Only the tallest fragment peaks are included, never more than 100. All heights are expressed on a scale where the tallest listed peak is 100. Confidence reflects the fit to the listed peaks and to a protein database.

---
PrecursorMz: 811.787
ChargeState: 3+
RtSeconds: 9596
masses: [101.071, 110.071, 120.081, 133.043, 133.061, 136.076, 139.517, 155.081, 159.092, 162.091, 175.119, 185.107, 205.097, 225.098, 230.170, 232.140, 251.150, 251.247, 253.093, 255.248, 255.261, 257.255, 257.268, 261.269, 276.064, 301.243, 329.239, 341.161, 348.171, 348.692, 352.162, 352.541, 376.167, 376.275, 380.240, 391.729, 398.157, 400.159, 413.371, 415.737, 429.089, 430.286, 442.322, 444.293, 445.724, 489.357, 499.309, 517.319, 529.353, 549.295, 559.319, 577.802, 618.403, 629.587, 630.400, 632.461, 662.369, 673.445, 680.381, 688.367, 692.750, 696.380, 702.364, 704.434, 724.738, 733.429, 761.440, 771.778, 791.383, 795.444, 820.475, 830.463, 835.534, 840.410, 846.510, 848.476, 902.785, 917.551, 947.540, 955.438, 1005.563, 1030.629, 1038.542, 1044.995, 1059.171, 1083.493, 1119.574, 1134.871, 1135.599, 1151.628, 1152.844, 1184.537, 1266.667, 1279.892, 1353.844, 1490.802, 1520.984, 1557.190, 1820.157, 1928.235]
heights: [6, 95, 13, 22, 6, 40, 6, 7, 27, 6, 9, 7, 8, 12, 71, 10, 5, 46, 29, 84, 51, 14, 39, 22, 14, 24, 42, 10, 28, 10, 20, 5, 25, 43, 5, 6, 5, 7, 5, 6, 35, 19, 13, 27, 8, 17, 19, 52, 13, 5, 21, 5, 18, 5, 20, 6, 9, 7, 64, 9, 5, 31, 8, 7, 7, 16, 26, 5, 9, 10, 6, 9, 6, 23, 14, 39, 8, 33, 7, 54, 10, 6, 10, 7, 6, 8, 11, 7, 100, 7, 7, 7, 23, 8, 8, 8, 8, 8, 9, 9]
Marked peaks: 376.28 -> y1 +K(+229.16) | 489.36 -> y2 +I | 618.40 -> y3 +E | 733.43 -> y4 +D | 846.51 -> y5 +L | 917.55 -> y6 +A | 1030.63 -> y7 +L | 329.24 -> b1 +(+229.16)-V | 442.32 -> b2 +I | 529.35 -> b3 +S | 630.40 -> b4 +T | 761.44 -> b5 +M | 848.48 -> b6 +S | 947.54 -> b7 +V | 1151.63 -> b9 +GF | 1266.67 -> b10 +D | 702.36 -> b11++ +H | 830.46 -> b6-H2O | 301.24 -> a1 | 820.48 -> a6 | 400.16 -> int. FDH | 110.07 -> imm. H | 120.08 -> imm. F | 230.17 -> cleaved tag
Call: (+229.16)-VISTMSVGFDHLALDEIK(+229.16), 0.99
Modified residues: a TMT 6/10/11-plex tag on the N-terminus and a TMT 6/10/11-plex tag on K18 | Explained intensity: 31% | Species: Cyprinodon variegatus | Neutral mass: 2432.339 Da | Residues whose order the peaks leave open: G8-F9

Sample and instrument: Taxon: Cyprinodon variegatus. Sample conditions: run type: fraction series; material: liver; sex: male; TMT mix: 5 ethinyl estradiol 100 ng/L pools and 5 solvent control (DMSO) pools; time: 7 days exposure. enzyme=trypsin. The data come from LTQ Orbitrap Elite.